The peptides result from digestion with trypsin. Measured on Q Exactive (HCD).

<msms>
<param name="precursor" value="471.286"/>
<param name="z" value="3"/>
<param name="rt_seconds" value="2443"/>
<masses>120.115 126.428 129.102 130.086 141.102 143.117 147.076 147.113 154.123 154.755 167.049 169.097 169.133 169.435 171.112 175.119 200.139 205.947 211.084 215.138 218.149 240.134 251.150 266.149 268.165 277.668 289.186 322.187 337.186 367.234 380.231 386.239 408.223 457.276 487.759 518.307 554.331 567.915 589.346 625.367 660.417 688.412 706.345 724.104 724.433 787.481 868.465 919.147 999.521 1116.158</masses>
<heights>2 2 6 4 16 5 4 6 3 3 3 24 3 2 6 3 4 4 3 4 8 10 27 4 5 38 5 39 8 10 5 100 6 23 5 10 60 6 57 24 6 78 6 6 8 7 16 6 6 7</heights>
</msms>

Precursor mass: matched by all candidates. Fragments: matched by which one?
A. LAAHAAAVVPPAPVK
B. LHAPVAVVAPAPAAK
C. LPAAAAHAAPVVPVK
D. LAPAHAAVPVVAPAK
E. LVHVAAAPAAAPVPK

Answer: B
The counts of b and y ions that match are 1 for A, 15 for B, 1 for C, 3 for D and 2 for E.

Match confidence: 99%
Peaks accounted for:
- 386.239: y4
- 688.412: b7
- 554.331: y6
- 589.346: b6
- 322.187: b3
- 277.668: y6 2+
- 251.150: b2
- 169.097: int AP
- 625.367: y7
- 457.276: y5
- 141.102: int AP-CO
- 240.134: int APA
- 367.234: int PVAV
- 518.307: b5
- 724.433: y8
- 218.149: y2
- 337.186: int APAP
- 787.481: b8
- 147.113: y1
- 408.223: int PAPAA
- 129.102: y1-H2O
- 171.112: int VA
- 660.417: a7
- 289.186: y3
- 268.165: int APV
- 143.117: int VA-CO
- 266.149: int PAP
- 130.086: y1-NH3
- 200.139: y2-H2O